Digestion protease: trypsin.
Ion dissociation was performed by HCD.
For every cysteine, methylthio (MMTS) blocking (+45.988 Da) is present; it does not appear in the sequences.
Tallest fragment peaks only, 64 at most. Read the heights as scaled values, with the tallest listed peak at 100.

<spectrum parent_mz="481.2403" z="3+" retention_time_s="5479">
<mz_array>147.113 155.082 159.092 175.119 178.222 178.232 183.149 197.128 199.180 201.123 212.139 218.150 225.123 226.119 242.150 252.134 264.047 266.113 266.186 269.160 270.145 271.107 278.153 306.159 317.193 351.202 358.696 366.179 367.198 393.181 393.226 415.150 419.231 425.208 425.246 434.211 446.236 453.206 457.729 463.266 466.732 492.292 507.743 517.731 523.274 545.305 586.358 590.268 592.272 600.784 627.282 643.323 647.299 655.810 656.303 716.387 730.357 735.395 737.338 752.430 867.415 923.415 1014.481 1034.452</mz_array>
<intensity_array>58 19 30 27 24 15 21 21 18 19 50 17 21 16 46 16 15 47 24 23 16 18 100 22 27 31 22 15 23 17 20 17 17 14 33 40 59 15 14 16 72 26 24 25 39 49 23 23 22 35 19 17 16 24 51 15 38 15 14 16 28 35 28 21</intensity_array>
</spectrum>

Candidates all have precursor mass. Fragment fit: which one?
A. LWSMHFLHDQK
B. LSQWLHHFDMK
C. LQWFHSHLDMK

Answer C: LQWFHSHLDMK. b and y ions matched: 1 for A, 4 for B and 11 for C.

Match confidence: confident
Peaks accounted for:
* 278.153 = y2
* 147.113 = y1
* 656.303 = y10-17^2
* 242.150 = b2
* 434.211 = y7^2
* 730.357 = y6
* 600.784 = y9^2
* 159.092 = Imm-W
* 867.415 = y7
* 1014.481 = y8
* 507.743 = y8^2
* 655.810 = y10-18^2
* 592.272 = y9-17^2
* 225.123 = b2-17
* 643.323 = y5
* 393.181 = y3
* 453.206 = internal SHLD
* 366.179 = internal HLD
* 425.208 = y7-18^2